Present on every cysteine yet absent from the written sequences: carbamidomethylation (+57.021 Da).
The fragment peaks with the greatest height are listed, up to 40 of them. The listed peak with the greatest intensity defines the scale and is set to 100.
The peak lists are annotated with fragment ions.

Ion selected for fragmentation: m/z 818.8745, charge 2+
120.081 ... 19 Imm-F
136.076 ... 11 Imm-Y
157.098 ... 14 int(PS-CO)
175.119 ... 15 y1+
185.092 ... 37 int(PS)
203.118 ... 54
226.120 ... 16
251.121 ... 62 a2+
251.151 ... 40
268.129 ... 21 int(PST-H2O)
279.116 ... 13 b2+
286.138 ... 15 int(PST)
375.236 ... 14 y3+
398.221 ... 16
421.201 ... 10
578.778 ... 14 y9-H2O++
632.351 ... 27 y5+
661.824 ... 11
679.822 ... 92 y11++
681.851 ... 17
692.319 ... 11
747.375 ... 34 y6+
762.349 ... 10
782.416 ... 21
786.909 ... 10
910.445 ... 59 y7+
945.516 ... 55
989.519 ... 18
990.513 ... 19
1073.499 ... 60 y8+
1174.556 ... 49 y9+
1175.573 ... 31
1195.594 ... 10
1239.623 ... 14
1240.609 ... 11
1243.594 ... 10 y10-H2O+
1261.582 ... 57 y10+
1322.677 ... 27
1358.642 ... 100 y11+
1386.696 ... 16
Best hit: FMPSTYYDAWSLR (secure)
Mods: none
Formula: C77H105N17O21S
Intensity explained: 63%
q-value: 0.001
Organism: Mus musculus
Precursor neutral mass: 1635.734 Da

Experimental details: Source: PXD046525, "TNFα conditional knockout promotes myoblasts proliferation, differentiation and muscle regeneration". In terms of species, the sample is from Mus musculus. Conditions of this sample: material: primary myoblasts; genotype: floxed control (Tnf flox); time: 2 days differentiation; extract: cytoplasmic protein fraction. Digestion protease: trypsin. Instrument used: Orbitrap Exploris 480. Fragmentation used: HCD.